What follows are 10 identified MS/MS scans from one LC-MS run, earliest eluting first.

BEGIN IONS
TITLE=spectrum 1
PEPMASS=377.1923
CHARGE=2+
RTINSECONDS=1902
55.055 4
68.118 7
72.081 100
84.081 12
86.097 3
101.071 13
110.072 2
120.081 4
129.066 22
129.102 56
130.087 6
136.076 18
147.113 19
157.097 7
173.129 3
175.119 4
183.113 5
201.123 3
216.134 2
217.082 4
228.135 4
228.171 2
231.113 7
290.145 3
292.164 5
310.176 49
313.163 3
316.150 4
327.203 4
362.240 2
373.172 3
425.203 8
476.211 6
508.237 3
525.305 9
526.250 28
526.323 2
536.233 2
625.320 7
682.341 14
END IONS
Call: AGVTDYK (confidence 0.99)
Precursor mass error: -0.6 ppm
Matched intensity: 87%
Identified fragments: {"72.081": "immonium V", "84.081": "immonium K-NH3", "101.071": "a2", "129.066": "b2", "129.102": "y1-H2O", "130.087": "y1-NH3", "136.076": "immonium Y", "147.113": "y1", "157.097": "internal-GV", "173.129": "internal-VT-CO", "183.113": "internal-VT-H2O", "201.123": "internal-VT", "217.082": "internal-TD", "228.135": "b3", "292.164": "y2-H2O", "310.176": "y2", "313.163": "y5++", "316.150": "internal-VTD", "373.172": "internal-GVTD", "425.203": "y3", "508.237": "y4-H2O", "526.250": "y4", "625.320": "y5", "682.341": "y6"}

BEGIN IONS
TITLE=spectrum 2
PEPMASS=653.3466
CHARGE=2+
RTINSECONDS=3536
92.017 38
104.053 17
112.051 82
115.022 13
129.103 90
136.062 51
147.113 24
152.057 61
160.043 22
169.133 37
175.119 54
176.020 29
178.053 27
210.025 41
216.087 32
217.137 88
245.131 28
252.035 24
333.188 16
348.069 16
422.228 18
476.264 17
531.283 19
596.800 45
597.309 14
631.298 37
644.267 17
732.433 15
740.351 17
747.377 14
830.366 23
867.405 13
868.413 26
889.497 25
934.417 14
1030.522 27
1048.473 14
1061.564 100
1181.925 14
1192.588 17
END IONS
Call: IMGDASTRVVEK (confidence 0.90)
Precursor mass error: +2.2 ppm
Matched intensity: 38%
Protein: Beta-ketoacyl-[acyl-carrier-protein] synthase III (fabH, P68795)
Location: 213-224
Identified fragments: {"104.053": "immonium M", "129.103": "y1-H2O", "147.113": "y1", "217.137": "a2", "245.131": "b2", "531.283": "y10++", "596.800": "y11++", "889.497": "y8", "1030.522": "b10", "1061.564": "y10", "1192.588": "y11"}

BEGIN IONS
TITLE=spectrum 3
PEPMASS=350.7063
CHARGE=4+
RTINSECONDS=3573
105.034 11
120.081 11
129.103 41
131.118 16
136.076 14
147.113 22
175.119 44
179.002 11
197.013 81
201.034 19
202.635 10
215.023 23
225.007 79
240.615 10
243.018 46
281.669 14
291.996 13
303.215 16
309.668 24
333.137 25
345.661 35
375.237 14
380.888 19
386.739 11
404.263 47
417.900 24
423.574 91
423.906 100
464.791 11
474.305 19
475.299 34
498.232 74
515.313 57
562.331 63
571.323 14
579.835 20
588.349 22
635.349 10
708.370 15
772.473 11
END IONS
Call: IQETRPLSATKR (confidence 0.99)
Precursor mass error: +1.3 ppm
Matched intensity: 31%
Protein: Small ribosomal subunit protein uS17 (rpsQ, Q99S30)
Location: 63-74
Identified fragments: {"175.119": "y1", "202.635": "y3++", "281.669": "y5++", "303.215": "y2", "386.739": "y7++", "404.263": "y3", "464.791": "y8++", "475.299": "y4", "515.313": "y9++", "562.331": "y5", "571.323": "y10-NH3++", "579.835": "y10++", "635.349": "y11-NH3++", "708.370": "b6-NH3", "772.473": "y7"}

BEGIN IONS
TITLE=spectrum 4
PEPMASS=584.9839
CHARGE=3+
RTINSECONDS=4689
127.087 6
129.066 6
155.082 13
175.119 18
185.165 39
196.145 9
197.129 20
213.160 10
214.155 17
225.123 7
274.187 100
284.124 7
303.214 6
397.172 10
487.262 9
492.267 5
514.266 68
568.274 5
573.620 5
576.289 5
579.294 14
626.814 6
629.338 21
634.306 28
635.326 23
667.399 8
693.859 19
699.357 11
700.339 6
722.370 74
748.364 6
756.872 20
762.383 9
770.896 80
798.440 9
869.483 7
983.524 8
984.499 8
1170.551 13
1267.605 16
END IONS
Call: LVPGEGNITVNNRDVR (confidence 0.90)
Precursor mass error: +1.2 ppm
Matched intensity: 66%
Protein: Small ribosomal subunit protein uS9 (rpsI, P66645)
Location: 21-36
Identified fragments: {"127.087": "internal-PG-CO", "155.082": "internal-PG", "175.119": "y1", "185.165": "a2", "197.129": "internal-VP", "213.160": "b2", "274.187": "y2", "284.124": "internal-PGE", "487.262": "y8++", "514.266": "y14+++", "568.274": "internal-PGEGNI", "629.338": "y11++", "693.859": "y12++", "722.370": "y13++", "762.383": "y14-NH3++", "770.896": "y14++"}
Probably co-isolated: QIDGATGQNAMNHIKR [z=3] - y2 303.214, y5 667.399, y6 798.440, y7 869.483, y8 983.524

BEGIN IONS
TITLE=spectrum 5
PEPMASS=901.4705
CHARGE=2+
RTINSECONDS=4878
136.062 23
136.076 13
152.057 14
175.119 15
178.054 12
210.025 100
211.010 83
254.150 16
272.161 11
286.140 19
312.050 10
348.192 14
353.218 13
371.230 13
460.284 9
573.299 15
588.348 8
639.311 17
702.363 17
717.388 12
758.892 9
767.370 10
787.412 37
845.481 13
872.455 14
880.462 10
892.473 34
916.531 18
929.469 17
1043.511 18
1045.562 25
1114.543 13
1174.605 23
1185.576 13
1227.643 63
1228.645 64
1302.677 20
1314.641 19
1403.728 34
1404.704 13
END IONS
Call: EVGLTQEEAKEQTALR (confidence 0.99)
Precursor mass error: +2.6 ppm
Matched intensity: 37%
Protein: UPF0291 protein SAV1341 (SAV1341, P60074)
Location: 20-35
Identified fragments: {"175.119": "y1", "254.150": "internal-GLT-H2O", "272.161": "internal-GLT", "286.140": "b3", "371.230": "internal-VGLT", "460.284": "y4", "588.348": "y5", "702.363": "y12++", "717.388": "y6", "758.892": "y13++", "787.412": "y14++", "845.481": "y7", "892.473": "p-H2O++", "916.531": "y8", "1045.562": "y9", "1174.605": "y10", "1302.677": "y11", "1403.728": "y12"}

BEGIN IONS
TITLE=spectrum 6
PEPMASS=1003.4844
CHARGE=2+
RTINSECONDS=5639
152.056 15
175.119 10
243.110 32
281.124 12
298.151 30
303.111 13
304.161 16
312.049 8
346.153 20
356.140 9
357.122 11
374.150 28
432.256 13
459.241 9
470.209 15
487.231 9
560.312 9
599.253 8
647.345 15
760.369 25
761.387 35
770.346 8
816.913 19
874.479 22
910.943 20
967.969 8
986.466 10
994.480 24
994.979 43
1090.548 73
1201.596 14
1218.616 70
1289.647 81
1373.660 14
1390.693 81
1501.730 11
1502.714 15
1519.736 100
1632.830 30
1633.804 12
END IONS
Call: ANGMIETAQSEINSQKER (confidence 0.99)
Precursor mass error: +0.4 ppm
Matched intensity: 91%
Protein: ATP synthase subunit b (atpF, Q99SF1)
Location: 112-129
Identified fragments: {"175.119": "y1", "243.110": "b3", "303.111": "internal-NGM", "304.161": "y2", "346.153": "a4", "356.140": "b4-H2O", "357.122": "b4-NH3", "374.150": "b4", "432.256": "y3", "459.241": "a5", "470.209": "b5-NH3", "487.231": "b5", "560.312": "y4", "599.253": "b6-NH3", "647.345": "y5", "760.369": "y13++", "761.387": "y6", "770.346": "b8-H2O", "816.913": "y14++", "874.479": "y7", "910.943": "y16++", "967.969": "y17++", "994.480": "p-H2O++", "994.979": "p-NH3++", "1090.548": "y9", "1201.596": "y10-NH3", "1218.616": "y10", "1289.647": "y11", "1373.660": "y12-NH3", "1390.693": "y12", "1501.730": "y13-H2O", "1502.714": "y13-NH3", "1519.736": "y13", "1632.830": "y14"}

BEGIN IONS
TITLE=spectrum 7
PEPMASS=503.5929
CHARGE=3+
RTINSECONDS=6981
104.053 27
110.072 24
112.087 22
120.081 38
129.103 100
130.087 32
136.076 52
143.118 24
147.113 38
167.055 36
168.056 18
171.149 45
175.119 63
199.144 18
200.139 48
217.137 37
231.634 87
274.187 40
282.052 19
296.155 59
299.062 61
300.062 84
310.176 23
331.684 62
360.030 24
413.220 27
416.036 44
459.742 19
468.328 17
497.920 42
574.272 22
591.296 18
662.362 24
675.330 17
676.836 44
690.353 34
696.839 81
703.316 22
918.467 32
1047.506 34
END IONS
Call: VGDRYVVEEMRR (confidence 0.99)
Precursor mass error: +0.2 ppm
Matched intensity: 56%
Protein: Phosphoglucosamine mutase (glmM, P65704)
Location: 308-319
Identified fragments: {"104.053": "immonium M", "112.087": "immonium R-NH3", "129.103": "a2", "136.076": "immonium Y", "171.149": "internal-VV-CO", "175.119": "y1", "199.144": "internal-VV", "231.634": "y3++", "296.155": "y4++", "413.220": "y9+++", "459.742": "b8++", "497.920": "p-NH3+++", "574.272": "b5-NH3", "591.296": "b5", "662.362": "a6", "676.836": "y10++", "690.353": "b6", "696.839": "y11-NH3++", "703.316": "y5-NH3", "918.467": "b8", "1047.506": "b9"}

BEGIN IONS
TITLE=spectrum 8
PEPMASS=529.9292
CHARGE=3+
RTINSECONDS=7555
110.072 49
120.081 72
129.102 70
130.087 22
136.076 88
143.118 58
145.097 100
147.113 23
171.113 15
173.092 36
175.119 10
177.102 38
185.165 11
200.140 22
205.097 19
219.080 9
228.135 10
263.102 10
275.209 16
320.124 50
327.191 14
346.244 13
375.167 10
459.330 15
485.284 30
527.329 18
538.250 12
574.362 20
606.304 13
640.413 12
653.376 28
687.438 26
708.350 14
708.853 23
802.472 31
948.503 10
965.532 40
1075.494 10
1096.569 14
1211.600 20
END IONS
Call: TAGFDMYDLDLAKK (confidence 0.99)
Precursor mass error: +0.5 ppm
Matched intensity: 73%
Identified fragments: {"120.081": "immonium F", "129.102": "y1-H2O", "130.087": "y1-NH3", "136.076": "immonium Y", "145.097": "a2", "147.113": "y1", "173.092": "b2", "177.102": "internal-GF-CO", "200.140": "internal-AK", "205.097": "internal-GF", "263.102": "internal-FD", "275.209": "y2", "320.124": "internal-GFD", "346.244": "y3", "459.330": "y4", "574.362": "y5", "606.304": "y10++", "687.438": "y6", "708.350": "y12++", "708.853": "y12++ isotope", "802.472": "y7", "948.503": "y8-NH3", "965.532": "y8", "1096.569": "y9", "1211.600": "y10"}

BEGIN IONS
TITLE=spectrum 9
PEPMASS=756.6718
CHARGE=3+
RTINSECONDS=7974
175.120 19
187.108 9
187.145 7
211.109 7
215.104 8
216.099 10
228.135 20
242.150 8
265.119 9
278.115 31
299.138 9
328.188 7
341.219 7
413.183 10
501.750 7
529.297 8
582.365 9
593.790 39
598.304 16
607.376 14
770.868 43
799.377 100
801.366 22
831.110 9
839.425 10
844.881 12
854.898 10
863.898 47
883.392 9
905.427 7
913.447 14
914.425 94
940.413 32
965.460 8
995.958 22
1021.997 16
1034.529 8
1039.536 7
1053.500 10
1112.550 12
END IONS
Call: GGYYTEGPAADFEMGDRYLR (confidence 0.90)
Precursor mass error: -0.8 ppm
Matched intensity: 58%
Protein: FMN-dependent NADH:quinone oxidoreductase (azoR, Q932K5)
Location: 145-164
Identified fragments: {"175.120": "y1", "265.119": "internal-YT", "278.115": "b3", "593.790": "y9++", "607.376": "y4", "770.868": "y13++", "799.377": "y14++", "854.898": "y15-H2O++", "863.898": "y15++", "905.427": "y16-H2O++", "914.425": "y16++", "995.958": "y17++"}

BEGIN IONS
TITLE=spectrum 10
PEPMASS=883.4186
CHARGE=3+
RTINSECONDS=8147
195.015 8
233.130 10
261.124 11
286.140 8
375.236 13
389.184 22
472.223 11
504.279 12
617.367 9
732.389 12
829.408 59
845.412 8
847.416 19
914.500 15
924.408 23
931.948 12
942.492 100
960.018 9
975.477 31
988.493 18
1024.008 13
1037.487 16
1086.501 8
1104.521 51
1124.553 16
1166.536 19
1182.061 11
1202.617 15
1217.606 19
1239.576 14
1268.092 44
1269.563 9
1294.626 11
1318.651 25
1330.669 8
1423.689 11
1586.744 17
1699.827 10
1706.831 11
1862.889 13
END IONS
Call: IGDDSNALYLYEKELGARTFDEE (confidence 0.99)
Precursor mass error: +1.9 ppm
Matched intensity: 36%
Protein: Bacterial non-heme ferritin (ftnA, Q99SZ3)
Location: 144-166
Identified fragments: {"286.140": "b3", "924.408": "y8", "931.948": "y15++", "988.493": "y16++", "1024.008": "y17++", "1037.487": "y9", "1124.553": "y19++", "1166.536": "y10", "1182.061": "y20++", "1239.576": "y21++", "1268.092": "y22++", "1294.626": "y11", "1423.689": "y12", "1586.744": "y13", "1699.827": "y14", "1706.831": "b15-H2O", "1862.889": "y15"}

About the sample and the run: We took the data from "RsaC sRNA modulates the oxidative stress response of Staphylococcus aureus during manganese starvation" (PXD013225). organism=Staphylococcus aureus. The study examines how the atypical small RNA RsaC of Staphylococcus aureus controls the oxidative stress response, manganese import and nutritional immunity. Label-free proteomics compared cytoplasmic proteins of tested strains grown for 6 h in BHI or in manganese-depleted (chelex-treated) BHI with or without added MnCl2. Conditions of this sample: material: cytoplasmic proteins; method: label-free nanoLC-MS/MS. Digestion of the proteins employed trypsin.